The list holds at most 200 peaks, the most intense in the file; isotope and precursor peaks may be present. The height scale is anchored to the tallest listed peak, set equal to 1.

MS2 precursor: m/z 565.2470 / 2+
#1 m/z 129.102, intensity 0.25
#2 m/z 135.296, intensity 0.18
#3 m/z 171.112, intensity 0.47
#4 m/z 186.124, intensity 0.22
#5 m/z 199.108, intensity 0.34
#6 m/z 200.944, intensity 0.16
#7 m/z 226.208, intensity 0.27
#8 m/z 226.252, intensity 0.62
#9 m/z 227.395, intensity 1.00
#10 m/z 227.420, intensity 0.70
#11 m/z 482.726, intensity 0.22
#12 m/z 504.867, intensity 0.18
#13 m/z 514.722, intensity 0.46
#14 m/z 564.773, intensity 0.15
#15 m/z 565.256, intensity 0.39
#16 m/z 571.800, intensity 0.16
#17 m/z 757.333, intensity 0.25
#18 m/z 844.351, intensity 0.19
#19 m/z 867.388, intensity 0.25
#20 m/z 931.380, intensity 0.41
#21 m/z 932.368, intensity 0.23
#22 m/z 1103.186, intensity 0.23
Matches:
* TPSSGMSSTM[Oxidation]K | low, 45%
* TPSSGM[Oxidation]SSTMK | low, 45%
The site of the modification is ambiguous.
Protein: E3 ubiquitin-protein ligase UBR4 (UBR4, Q5T4S7)
Peak identities, assuming the first: y1-H2O (129.102) | a2 (171.112) | b2 (199.108) | y10-CH4SO^2 (482.726) | y10^2 (514.722) | y7 (757.333) | y8 (844.351) | y9-CH4SO (867.388) | y9 (931.380)

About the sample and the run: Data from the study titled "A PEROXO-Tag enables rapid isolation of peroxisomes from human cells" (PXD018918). Organism: Homo sapiens. Sample conditions: strain: HEK293T; material: whole-cell lysate; extract: none (whole-cell digest); pool: Control-PEROXO and HA-PEROXO cells combined, high pH fractionated. Digestion enzyme: trypsin. The data come from Q Exactive HF-X.